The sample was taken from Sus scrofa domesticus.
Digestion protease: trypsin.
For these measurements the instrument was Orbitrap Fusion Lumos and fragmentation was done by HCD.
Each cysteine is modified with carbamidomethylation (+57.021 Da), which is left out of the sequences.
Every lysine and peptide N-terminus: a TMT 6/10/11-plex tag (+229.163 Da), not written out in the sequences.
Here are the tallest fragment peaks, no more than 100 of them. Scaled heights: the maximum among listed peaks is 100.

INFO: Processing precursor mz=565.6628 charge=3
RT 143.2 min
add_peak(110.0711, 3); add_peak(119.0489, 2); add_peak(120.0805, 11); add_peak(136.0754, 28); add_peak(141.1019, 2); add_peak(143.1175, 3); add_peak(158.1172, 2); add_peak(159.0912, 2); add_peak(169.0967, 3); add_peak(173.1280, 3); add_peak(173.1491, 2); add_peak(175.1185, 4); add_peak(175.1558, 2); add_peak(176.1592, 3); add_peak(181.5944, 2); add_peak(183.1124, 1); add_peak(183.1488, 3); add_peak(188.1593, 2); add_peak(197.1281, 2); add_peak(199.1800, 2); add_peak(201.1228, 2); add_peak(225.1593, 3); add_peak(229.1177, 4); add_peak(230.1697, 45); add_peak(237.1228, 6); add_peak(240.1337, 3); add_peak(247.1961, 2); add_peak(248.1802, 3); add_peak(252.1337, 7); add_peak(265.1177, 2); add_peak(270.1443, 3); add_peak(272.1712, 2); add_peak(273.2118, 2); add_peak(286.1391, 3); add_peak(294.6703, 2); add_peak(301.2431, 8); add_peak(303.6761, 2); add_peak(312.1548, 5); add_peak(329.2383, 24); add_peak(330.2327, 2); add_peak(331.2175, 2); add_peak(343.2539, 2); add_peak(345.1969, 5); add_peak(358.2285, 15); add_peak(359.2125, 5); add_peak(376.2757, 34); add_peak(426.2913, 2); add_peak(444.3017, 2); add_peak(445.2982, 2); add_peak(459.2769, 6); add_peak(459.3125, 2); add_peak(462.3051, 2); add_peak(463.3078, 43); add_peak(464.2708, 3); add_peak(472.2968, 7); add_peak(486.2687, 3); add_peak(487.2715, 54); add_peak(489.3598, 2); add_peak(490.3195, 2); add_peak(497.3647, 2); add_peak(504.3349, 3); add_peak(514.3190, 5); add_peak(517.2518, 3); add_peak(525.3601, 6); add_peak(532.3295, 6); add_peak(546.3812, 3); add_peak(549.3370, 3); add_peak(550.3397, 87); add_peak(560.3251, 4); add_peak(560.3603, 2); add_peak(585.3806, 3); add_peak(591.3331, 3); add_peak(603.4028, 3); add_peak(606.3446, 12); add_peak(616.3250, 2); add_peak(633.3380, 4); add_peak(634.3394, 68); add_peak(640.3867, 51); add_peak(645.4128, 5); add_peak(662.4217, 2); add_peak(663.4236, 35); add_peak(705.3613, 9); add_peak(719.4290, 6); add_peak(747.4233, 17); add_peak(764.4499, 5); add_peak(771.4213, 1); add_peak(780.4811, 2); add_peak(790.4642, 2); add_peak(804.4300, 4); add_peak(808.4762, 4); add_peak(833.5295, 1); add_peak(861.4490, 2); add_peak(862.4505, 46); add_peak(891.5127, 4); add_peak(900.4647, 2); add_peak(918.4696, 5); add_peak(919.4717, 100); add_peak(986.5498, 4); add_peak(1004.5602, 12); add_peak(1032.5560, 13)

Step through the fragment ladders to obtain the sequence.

Given a precursor m/z of 565.6628 and a charge of 3+, the neutral mass equals 1693.967 Da.

y ions, from the C-terminus, starting at water plus a proton (19.018):
y1 376.2757: +357.2579 = K(+229.16)
y2 463.3078: +87.0321 = S
y3 550.3397: +87.0319 = S
y4 663.4236: +113.0839 = L/I
y6 833.5295: +170.1059 = possibly A + V, or G + L/I (order not shown)
Mass difference, last y ion to MH+: 861.44 = residues not identified by this step

The b series is read from the N-terminus and starts from a proton (1.007):
b1 358.2285: +357.2212 = Q with the terminal +229.16
b2 487.2715: +129.0430 = E
b3 634.3394: +147.0679 = F
b4 747.4233: +113.0839 = L/I
b5 862.4505: +115.0272 = D
b6 919.4717: +57.0212 = G
b7 1032.5560: +113.0843 = L/I

Match = QEFIDGILSSK, mass (calc.) = 1693.966 Da. Caveat: nothing in these steps tells L from I.

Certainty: confident, 99%
Matched peaks: 919.47 (b6+), 550.34 (y3+), 634.34 (b3+), 487.27 (b2+), 862.45 (b5+), 230.17 (whole tag), 463.31 (y2+), 663.42 (y4+), 376.28 (y1+), 747.42 (b4+), 358.23 (b1+), 1032.56 (b7+), 606.34 (a3+), 1004.56 (a7+), 120.08 (immonium F), 459.28 (a2+), 719.43 (a4+), 532.33 (y3-H2O+), 645.41 (y4-H2O+), 229.12 (internal ID), 286.14 (internal IDG), 173.13 (internal LS-CO), 201.12 (internal LS), 330.23 (a1+), 445.30 (y2-H2O+), 616.33 (b3-H2O+), 833.53 (y6+), 183.11 (internal LS-H2O)